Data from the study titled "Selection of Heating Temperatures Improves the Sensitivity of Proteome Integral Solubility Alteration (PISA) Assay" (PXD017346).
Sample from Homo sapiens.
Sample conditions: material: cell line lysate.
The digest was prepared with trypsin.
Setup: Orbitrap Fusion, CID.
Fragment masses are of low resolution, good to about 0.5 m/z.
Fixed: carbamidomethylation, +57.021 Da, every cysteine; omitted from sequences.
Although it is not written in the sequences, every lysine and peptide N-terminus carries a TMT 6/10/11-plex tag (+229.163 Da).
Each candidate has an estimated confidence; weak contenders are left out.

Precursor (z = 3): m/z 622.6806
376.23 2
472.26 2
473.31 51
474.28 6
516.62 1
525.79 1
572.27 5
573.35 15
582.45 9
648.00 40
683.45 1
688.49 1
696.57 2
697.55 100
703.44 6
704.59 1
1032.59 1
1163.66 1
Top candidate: TIDSWMSIMVPK (good)
PTMs: only the fixed ones
Calculated mass: 1865.0197 Da
Share of listed intensity explained: 96%
Bond coverage: 4 of 11
Species: Homo sapiens
Neutral mass: 1865.020 Da
Order taken from the database: T1-I8
Identified fragments: 697.55: b10(2+), 473.31: y2, 648.00: b9(2+), 573.35: b8-H2O(2+), 582.45: b8(2+), 474.28: y2 M+1, 703.44: y4, 572.27: y3, 376.23: y1, 704.59: y4 M+1, 1163.66: b8